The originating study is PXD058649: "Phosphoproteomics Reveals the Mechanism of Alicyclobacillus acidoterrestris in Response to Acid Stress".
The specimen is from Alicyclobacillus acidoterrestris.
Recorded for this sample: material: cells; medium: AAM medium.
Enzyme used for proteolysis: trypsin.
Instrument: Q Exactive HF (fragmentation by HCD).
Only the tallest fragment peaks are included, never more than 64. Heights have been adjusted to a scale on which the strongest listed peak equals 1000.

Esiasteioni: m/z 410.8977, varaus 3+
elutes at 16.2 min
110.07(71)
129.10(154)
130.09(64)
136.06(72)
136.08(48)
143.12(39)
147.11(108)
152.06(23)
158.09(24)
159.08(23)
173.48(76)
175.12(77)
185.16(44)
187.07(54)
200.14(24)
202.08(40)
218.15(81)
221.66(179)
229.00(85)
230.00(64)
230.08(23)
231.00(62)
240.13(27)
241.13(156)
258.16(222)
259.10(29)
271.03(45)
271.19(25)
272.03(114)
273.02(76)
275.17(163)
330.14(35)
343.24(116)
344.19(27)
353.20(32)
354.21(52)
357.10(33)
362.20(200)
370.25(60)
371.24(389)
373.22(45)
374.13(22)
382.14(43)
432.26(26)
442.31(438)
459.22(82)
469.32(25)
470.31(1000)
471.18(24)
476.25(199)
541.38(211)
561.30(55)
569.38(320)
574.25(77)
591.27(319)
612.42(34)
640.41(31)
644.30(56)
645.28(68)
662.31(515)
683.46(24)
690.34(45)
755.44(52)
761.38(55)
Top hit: TRLVVADNSGAK
Certainty: very high
PTMs: none
Calculated mass: 1229.6728 Da
Precursor error: -1.2 ppm
Protein match: Large ribosomal subunit protein uL14 (rplN, T0D825)
Position in protein: 6-17
Protein's organism: Alicyclobacillus acidoterrestris
Observed mass: 1229.671 Da
Cleavage: one end was not made by the enzyme
Order taken from the database: T1-R2
Identified fragments:
| m/z | ion |
|---|---|
| 147.11 | y1+ |
| 218.15 | y2+ |
| 275.17 | y3+ |
| 362.20 | y4+ |
| 476.25 | y5+ |
| 591.27 | y6+ |
| 662.31 | y7+ |
| 761.38 | y8+ |
| 258.16 | b2+ |
| 371.24 | b3+ |
| 470.31 | b4+ |
| 569.38 | b5+ |
| 640.41 | b6+ |
| 755.44 | b7+ |
| 129.10 | y1-H2O+ |
| 130.09 | y1-NH3+ |
| 200.14 | y2-H2O+ |
| 344.19 | y4-H2O+ |
| 459.22 | y5-NH3+ |
| 574.25 | y6-NH3+ |
| 644.30 | y7-H2O+ |
| 645.28 | y7-NH3+ |
| 241.13 | b2-NH3+ |
| 354.21 | b3-NH3+ |
| 343.24 | a3+ |
| 442.31 | a4+ |
| 541.38 | a5+ |
| 612.42 | a6+ |
| 159.08 | internal-AD-CO |
| 187.07 | internal-AD |
| 202.08 | internal-NS |
| 230.08 | internal-DN |
| 259.10 | internal-NSG |
| 330.14 | internal-NSGA |
| 374.13 | internal-DNSG |